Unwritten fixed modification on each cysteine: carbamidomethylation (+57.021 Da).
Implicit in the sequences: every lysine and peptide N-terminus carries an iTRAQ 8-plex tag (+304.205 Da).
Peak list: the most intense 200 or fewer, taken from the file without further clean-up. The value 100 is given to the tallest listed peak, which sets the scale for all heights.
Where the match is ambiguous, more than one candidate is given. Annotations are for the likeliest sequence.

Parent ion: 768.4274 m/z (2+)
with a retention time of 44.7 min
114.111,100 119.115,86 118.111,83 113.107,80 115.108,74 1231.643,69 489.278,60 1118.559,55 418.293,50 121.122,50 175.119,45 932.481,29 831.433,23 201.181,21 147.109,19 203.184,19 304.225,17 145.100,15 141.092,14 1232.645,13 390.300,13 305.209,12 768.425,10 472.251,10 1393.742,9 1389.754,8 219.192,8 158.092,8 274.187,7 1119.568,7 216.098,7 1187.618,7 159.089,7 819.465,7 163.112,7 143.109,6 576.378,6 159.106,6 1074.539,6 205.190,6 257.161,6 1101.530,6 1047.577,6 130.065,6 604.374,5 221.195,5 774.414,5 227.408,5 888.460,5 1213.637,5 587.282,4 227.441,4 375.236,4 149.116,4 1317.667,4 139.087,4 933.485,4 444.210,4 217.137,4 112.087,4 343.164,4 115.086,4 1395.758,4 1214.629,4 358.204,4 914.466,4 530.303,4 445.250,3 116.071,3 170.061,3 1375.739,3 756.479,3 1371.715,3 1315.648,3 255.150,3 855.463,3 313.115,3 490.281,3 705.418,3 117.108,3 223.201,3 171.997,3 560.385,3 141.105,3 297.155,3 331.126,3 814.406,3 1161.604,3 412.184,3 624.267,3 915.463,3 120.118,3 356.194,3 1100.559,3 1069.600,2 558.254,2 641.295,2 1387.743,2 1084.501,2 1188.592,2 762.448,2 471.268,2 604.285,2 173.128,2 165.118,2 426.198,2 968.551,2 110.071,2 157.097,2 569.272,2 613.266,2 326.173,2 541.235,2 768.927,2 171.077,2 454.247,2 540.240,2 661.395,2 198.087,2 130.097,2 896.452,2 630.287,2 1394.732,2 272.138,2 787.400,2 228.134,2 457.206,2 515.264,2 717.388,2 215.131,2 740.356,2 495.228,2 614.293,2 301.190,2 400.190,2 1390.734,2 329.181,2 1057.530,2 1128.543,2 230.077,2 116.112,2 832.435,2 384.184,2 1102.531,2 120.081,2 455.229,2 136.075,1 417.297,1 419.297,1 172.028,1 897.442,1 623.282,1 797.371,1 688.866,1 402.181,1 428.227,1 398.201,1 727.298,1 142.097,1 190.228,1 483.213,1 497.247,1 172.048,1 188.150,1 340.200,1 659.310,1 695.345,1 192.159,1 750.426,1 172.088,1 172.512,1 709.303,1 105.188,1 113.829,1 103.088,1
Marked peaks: y1+ at 175.119, y2+ at 274.187, y3+ at 375.236, y4+ at 489.278, y6+ at 717.388, y7+ at 774.414, y8+ at 831.433, y9+ at 932.481, y10+ at 1118.559, b1+ at 418.293, b2+ at 604.374, b3+ at 705.418, b4+ at 762.448, b5+ at 819.465, b7+ at 1047.577, y1-NH3+ at 158.092, y2-NH3+ at 257.161, y3-NH3+ at 358.204, y4-H2O+ at 471.268, y4-NH3+ at 472.251, y5-NH3+ at 587.282, y8-NH3+ at 814.406, y9-H2O+ at 914.466, y10-H2O+ at 1100.559, y10-NH3+ at 1101.530, a1+ at 390.300, a2+ at 576.378, parent++ at 768.425, NT-H2O internal at 198.087, NT internal at 216.098, GGL internal at 228.134, DN internal at 230.077, DNT-H2O internal at 313.115, TGGL internal at 329.181, DNT internal at 331.126, LDN internal at 343.164, LDNT internal at 444.210, imm. R-NH3 at 112.087, imm. W at 159.089, reporter at 113.107, reporter at 114.111, reporter at 115.108, reporter at 116.112, reporter at 117.108, reporter at 118.111, reporter at 119.115, reporter at 120.118, reporter at 121.122, b1+ iso1 at 419.297, y4+ iso1 at 490.281, parent++ iso1 at 768.927, y8+ iso1 at 832.435, y9-H2O+ iso1 at 915.463, y9+ iso1 at 933.485, y10-NH3+ iso1 at 1102.531, y10+ iso1 at 1119.568
Sequence: LWTGGLDNTVR
Confidence: secure
Lower-ranked matches: none
Modified residues: only the fixed ones
Chemical formula: C61[13C]7H110N19[15N]O20
Calculated monoisotopic mass: 1534.8410 Da
Intensity explained: 65%
Cleavages seen: 9 of 10
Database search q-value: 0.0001
Stretches of unproven order: L6-D7

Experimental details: Sampled organism(s): Capra hircus. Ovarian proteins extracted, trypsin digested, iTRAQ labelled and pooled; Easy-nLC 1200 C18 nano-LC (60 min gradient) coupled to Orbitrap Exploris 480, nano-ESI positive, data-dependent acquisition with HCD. Sample details: strain: Anhui white goat; material: ovary; itraq mix: prepubertal and pubertal ovaries. enzyme=trypsin.